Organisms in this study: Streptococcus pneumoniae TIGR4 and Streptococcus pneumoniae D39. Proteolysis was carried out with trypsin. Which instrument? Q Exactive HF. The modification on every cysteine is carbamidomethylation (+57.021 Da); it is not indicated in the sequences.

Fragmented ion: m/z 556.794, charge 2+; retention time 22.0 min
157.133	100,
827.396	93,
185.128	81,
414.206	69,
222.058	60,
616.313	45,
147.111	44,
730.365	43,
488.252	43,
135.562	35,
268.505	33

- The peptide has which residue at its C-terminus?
  The residue is arginine (R).

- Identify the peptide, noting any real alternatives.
  ALTPNQNAQR
P(correct): 99%
Other contenders: none close

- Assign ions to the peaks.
  157.133,a2
185.128,b2
414.206,y7++
488.252,y4
616.313,y5
730.365,y6
827.396,y7

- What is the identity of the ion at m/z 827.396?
  m/z 827.396 is due to y7, that is, the last 7 residues (PNQNAQR), charge 1+.

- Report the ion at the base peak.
  m/z 157.133 is assigned as a2, that is, the first 2 residues (AL), charge 1+, minus CO.

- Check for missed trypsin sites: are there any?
  None were missed.

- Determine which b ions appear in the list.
  b2.